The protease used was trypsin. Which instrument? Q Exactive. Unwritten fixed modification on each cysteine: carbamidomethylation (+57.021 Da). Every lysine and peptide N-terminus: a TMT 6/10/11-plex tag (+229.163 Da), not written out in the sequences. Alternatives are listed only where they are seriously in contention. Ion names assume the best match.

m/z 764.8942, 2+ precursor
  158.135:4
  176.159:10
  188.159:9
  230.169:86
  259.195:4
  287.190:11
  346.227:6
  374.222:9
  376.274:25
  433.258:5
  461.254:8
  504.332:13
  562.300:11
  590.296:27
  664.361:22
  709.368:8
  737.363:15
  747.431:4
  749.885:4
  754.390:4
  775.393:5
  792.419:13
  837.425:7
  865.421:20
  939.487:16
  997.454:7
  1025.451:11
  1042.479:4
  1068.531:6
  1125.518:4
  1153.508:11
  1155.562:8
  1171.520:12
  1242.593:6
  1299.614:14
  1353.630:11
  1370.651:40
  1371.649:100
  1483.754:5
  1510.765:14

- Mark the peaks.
  230.17 [intact tag], 259.20 [a1], 287.19 [b1], 346.23 [a2], 374.22 [b2], 376.27 [y1], 433.26 [a3], 461.25 [b3], 504.33 [y2], 562.30 [a4], 590.30 [b4], 664.36 [y3], 709.37 [a5], 737.36 [b5], 775.39 [y4-NH3], 792.42 [y4], 837.43 [a6], 865.42 [b6], 939.49 [y5], 997.45 [a7], 1025.45 [b7], 1068.53 [y6], 1125.52 [a8], 1153.51 [b8], 1155.56 [y7], 1242.59 [y8]

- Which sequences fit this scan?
  GSSEFQCQK
Match confidence: confident, 99%

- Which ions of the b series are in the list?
  b1, b2, b3, b4, b5, b6, b7 and b8.

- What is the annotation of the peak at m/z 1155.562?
  m/z 1155.562: y7, the last 7 residues (SEFQCQK), charge 1+.

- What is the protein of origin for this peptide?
  ShKT domain-containing protein (NEMVEDRAFT_v1g225043, A7TC20), residues 122 to 130.